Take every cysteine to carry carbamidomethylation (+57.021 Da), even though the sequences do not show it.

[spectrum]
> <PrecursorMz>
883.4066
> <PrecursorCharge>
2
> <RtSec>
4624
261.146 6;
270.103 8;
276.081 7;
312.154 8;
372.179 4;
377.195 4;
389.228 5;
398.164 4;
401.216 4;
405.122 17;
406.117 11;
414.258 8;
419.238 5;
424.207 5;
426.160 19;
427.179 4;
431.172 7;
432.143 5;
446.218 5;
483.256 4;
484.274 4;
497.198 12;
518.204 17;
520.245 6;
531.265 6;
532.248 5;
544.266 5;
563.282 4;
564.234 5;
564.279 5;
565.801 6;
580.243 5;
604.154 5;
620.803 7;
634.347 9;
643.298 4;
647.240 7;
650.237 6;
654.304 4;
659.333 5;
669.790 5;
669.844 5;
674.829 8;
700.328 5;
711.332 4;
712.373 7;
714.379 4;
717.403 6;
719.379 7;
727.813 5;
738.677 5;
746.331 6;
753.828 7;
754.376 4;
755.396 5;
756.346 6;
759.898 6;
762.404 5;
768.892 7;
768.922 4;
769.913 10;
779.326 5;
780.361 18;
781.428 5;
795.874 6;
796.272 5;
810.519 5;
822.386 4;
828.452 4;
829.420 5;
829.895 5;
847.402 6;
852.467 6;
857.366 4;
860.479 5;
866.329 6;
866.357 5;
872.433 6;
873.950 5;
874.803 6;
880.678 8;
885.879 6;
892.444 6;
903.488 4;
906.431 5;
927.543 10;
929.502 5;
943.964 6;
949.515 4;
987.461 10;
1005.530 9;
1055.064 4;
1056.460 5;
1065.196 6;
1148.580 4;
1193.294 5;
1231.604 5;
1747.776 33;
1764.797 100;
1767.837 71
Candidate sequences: {"SDSDIENILDTWTEK": 0.90}
Modifications: none | Formula: C75H116N18O31 | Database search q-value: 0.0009 | Residues whose order the peaks leave open: S1-D4, D10-T11, W12-K15
Interpreted peaks: b4 405.12, b5 518.20, y4 563.28, b6 647.24, b8-17 857.37, y7 892.44, b9 987.46, y8 1005.53, y10-17 1231.60

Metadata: The enzyme used for digestion was trypsin.